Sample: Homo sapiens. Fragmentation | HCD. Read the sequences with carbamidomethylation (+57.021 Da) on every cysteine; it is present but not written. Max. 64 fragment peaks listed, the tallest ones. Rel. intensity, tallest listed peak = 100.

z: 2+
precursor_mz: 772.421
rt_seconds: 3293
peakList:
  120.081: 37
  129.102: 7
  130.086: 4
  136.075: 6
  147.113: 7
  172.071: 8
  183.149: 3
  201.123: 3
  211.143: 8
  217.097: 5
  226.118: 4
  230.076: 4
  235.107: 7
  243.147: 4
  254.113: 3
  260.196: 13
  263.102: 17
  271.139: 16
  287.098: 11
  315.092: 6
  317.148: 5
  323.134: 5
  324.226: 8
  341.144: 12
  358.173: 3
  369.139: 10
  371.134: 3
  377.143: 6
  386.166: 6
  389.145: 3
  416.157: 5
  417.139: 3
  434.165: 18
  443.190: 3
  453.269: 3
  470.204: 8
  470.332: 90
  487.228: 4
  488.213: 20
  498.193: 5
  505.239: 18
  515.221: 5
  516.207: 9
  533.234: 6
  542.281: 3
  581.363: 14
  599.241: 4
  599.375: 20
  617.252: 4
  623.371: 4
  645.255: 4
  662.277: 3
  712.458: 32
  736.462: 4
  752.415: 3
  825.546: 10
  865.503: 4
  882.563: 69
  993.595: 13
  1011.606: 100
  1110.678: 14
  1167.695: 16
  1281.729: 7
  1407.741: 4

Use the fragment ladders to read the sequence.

Precursor record: m/z 772.421 | charge 2+ | neutral mass 1542.827 Da.

Series: y; read from: C-terminus; start: water plus a proton (19.018):
y1 147.113: +128.095 = K
y2 260.196: +113.083 = L/I
y4 470.332: +210.136 = a gap (could be L/I + P, in either order)
y5 599.375: +129.043 = E
y6 712.458: +113.083 = L/I
y7 825.546: +113.088 = L/I
y8 882.563: +57.017 = G
y9 1011.606: +129.043 = E
y10 1110.678: +99.072 = V
y11 1167.695: +57.017 = G
y12 1281.729: +114.034 = N
From the last y ion up to MH+: 262.11 = a gap (could be D + F, in either order)

b ions: N-terminus first, starting mass one proton (1.007):
b2 263.102: +262.095 = a gap (could be D + F, or M + M, in either order)
b3 377.143: +114.041 = N
b4 434.165: +57.022 = G
b5 533.234: +99.069 = V
b6 662.277: +129.043 = E

These steps get as far as (262.095 Da)NGVEGLLE(210.136 Da)LK, leaving the gaps open. L stands for leucine or isoleucine, which have the same mass.

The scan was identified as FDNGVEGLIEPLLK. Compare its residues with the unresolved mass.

262.095 = FD (calculated 262.095)
210.136 = PL (calculated 210.137)
Its calculated mass is 1542.829 Da, and the precursor gives 1542.827.

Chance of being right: 99%
Peaks accounted for:
120.081	F immonium
129.102	y1-H2O
130.086	y1-NH3
147.113	y1
172.071	int NG
183.149	int PL-CO
211.143	int PL
230.076	int DN
235.107	a2
260.196	y2
263.102	b2
271.139	int NGV
287.098	int DNG
324.226	int PLL
377.143	b3
386.166	int DNGV
416.157	b4-H2O
417.139	b4-NH3
434.165	b4
453.269	int LIEP
470.332	y4
505.239	a5
515.221	b5-H2O
516.207	b5-NH3
533.234	b5
581.363	y5-H2O
599.375	y5
645.255	b6-NH3
662.277	b6
712.458	y6
825.546	y7
882.563	y8
993.595	y9-H2O
1011.606	y9
1110.678	y10
1167.695	y11
1281.729	y12